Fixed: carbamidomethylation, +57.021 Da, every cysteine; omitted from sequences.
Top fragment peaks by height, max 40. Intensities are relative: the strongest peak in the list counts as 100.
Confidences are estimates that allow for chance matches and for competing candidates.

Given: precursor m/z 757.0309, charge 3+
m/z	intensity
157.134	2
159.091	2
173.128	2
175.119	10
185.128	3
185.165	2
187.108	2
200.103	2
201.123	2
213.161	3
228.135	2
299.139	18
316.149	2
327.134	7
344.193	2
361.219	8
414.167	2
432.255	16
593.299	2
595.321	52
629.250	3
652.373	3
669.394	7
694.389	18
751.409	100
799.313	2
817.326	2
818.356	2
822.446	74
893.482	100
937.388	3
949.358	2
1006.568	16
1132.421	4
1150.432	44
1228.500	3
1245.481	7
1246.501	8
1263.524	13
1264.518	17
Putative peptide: YYSSQSTMSDLIAAGVYASVR
Reliability: 99%
Not ruled out: none close
Modifications: none; Elemental formula: C99H153N25O34S; Intensity explained: 93%; Cleavages seen: 14 of 20; Protein match: Uncharacterized protein (SMACR_02523, A0A8S8ZLI7); Organism: Sordaria macrospora; Cleavage: one end was not made by the enzyme; Order not fixed by the main ion series: S4-Q5, S6-T7, M8-D10, S19-V20
Annotated peaks:
mz,ion
157.13,internal-IA-CO
175.12,y(1)
185.13,internal-IA
187.11,internal-SV
200.10,internal-AAG
228.14,internal-AGV
299.14,a(2)
316.15,internal-SDL
327.13,b(2)
344.19,y(3)-NH3
361.22,y(3)
414.17,b(3)
432.26,y(4)
595.32,y(5)
629.25,b(5)
694.39,y(6)
751.41,y(7)
817.33,b(7)
822.45,y(8)
893.48,y(9)
1006.57,y(10)
1132.42,b(10)-H2O
1150.43,b(10)
1246.50,b(11)-NH3
1263.52,b(11)
1264.52,b(11) isotope

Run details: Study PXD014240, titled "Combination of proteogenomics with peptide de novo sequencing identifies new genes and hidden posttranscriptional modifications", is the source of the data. The sample was obtained from Sordaria macrospora. Sample details: strain: R19027 (wild type); genotype: wild type; genome: PRJNA391581; material: mycelium; time: 7 days; medium: BMM liquid medium; method: trypsin digestion, pH 8. Enzyme used for proteolysis: trypsin.